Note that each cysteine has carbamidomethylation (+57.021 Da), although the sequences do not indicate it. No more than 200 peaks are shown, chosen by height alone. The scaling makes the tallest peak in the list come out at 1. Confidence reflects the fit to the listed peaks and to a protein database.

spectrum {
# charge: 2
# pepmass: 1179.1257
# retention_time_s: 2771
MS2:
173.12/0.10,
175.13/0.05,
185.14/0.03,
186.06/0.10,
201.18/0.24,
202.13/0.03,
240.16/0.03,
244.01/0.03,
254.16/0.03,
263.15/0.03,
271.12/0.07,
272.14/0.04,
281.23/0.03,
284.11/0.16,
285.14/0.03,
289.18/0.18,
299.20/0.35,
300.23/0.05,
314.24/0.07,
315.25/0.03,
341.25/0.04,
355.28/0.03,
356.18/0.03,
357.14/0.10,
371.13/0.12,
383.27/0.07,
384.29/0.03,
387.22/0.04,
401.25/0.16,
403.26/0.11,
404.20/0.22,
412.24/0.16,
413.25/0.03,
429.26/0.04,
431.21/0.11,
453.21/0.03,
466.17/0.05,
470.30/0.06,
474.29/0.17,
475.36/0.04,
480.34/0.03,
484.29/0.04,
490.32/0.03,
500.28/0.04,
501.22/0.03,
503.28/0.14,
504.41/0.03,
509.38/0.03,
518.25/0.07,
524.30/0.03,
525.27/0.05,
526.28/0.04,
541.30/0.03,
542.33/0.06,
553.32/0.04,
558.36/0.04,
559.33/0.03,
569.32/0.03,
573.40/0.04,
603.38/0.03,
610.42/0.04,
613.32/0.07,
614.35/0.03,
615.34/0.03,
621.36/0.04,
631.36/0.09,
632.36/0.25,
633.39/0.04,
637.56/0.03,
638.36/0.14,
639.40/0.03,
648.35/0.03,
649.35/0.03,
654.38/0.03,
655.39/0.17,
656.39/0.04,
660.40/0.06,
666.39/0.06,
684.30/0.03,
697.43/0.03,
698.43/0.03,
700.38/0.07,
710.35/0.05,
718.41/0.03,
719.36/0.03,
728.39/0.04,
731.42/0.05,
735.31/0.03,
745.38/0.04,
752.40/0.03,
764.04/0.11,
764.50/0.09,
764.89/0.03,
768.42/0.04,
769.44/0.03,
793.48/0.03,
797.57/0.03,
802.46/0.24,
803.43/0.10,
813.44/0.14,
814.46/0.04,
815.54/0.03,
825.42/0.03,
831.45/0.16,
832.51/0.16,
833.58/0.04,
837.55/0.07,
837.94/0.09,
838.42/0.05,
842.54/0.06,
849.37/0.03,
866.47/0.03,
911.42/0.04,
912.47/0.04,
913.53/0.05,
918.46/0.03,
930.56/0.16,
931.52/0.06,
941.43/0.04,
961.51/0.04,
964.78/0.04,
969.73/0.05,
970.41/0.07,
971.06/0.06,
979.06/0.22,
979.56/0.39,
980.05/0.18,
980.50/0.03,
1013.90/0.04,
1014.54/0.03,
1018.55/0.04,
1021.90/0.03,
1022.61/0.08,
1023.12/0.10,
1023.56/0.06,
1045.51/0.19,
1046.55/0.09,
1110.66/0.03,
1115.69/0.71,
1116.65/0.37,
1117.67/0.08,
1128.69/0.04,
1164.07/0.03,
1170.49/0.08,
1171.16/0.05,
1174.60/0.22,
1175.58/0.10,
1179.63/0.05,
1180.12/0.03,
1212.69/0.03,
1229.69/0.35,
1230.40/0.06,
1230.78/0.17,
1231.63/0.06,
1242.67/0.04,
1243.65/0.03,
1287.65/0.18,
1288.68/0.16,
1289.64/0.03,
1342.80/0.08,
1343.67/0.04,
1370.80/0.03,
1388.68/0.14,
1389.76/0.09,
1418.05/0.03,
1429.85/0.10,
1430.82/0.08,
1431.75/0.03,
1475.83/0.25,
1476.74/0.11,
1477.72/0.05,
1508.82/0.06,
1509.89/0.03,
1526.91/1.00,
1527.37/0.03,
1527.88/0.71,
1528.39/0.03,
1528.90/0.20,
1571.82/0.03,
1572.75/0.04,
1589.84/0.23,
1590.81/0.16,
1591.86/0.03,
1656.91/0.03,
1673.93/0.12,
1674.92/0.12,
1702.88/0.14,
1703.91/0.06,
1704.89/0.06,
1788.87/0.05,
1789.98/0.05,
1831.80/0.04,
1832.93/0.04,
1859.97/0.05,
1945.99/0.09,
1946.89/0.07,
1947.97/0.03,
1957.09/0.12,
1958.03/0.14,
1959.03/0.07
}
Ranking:
1) SILSPADFPSLNPGETASVSVLR, almost certain
Modifications: none
Matched intensity: 34%
Bond coverage: 20 of 22
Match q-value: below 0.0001
Protein match: Peptidase M50 (Nmar_0107, A9A146)
Residues: 254-276
Protein's organism: Nitrosopumilus maritimus
Order taken from the database: S1-I2, V21-L22
Fragment ions: 175.13 (y1); 387.22 (y3); 474.29 (y4); 573.40 (y5); 660.40 (y6); 731.42 (y7); 832.51 (y8); 961.51 (y9); 1018.55 (y10); 1115.69 (y11); 1229.69 (y12); 1342.80 (y13); 1429.85 (y14); 1526.91 (y15); 764.04 (y15++); 1673.93 (y16); 1788.87 (y17); 1859.97 (y18); 930.56 (y18++); 1957.09 (y19); 979.06 (y19++); 201.18 (b2); 314.24 (b3); 401.25 (b4); 569.32 (b6); 831.45 (b8); 1128.69 (b11); 1242.67 (b12); 1212.69 (y12-NH3); 1656.91 (y16-NH3); 383.27 (b4-H2O); 480.34 (b5-H2O); 666.39 (b7-H2O); 813.44 (b8-H2O); 1110.66 (b11-H2O); 173.12 (a2); 470.30 (a5); 475.36 (y4 13C); 814.46 (b8-H2O 13C); 833.58 (y8 13C); 1116.65 (y11 13C); 1243.65 (b12 13C); 1343.67 (y13 13C); 1430.82 (y14 13C); 1674.92 (y16 13C); 1789.98 (y17 13C); 1958.03 (y19 13C)

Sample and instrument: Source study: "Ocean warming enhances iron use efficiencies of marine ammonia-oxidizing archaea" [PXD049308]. Taxonomy: Nitrosopumilus maritimus SCM1. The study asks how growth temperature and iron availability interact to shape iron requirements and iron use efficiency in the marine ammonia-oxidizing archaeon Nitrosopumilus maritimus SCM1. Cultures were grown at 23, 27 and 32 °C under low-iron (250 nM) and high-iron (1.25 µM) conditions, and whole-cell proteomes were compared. Digestion of the proteins employed trypsin. MS/MS acquired on Orbitrap Fusion. Fragment masses are of low resolution, good to about 0.5 m/z.